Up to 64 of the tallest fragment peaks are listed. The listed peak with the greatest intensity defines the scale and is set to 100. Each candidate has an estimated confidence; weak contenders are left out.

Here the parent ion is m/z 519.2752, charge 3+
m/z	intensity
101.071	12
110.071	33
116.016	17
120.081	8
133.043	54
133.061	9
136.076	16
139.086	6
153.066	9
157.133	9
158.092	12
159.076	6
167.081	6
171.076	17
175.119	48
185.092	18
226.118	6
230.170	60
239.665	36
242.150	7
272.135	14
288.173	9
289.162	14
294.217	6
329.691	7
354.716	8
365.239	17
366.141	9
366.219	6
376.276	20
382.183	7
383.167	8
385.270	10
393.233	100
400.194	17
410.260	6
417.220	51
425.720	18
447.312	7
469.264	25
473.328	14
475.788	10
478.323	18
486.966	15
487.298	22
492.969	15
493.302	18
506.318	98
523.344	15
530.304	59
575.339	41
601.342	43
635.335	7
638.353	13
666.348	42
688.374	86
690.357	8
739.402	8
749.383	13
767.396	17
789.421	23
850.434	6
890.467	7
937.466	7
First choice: [TMT6plex]-YIC[Carbamidomethyl]TTSAIQNR
ID confidence: 0.99
Also possible: n/a
Molecular formula: C63[13C]4H111N18[15N]O21S
Calculated mass: 1554.8027 Da
Precursor mass error: +0.7 ppm
Backbone bonds with an ion: 10 of 10
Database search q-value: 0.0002
Stretches of unproven order: none
Annotation: immonium Q at 101.071, immonium C(cam) at 133.043, immonium Y at 136.076, y1-NH3 at 158.092, SA internal at 159.076, y1 at 175.119, intact tag at 230.170, IQ internal at 242.150, y2-NH3 at 272.135, y2 at 289.162, a1 at 365.239, b1 at 393.233, y3-NH3 at 400.194, y3 at 417.220, a2 at 478.323, b2 at 506.318, y4 at 530.304, y5 at 601.342, a3 at 638.353, b3 at 666.348, y6 at 688.374, a4 at 739.402, b4-H2O at 749.383, b4 at 767.396, y7 at 789.421, b5-H2O at 850.434, y8 at 890.467, b6-H2O at 937.466

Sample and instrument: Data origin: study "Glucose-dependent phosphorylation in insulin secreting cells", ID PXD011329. The material is from Rattus norvegicus. Experimental condition: strain: INS-1E; material: cell lysate; medium: Krebs-Ringer bicarbonate HEPES buffer; extract: TiO2 phosphopeptide-enriched; multiplexed conditions: high glucose 16.7 mM and low glucose 2.5 mM at 5, 30 and 60 min. For digestion, trypsin was used. The peptides were measured on LTQ Orbitrap Elite.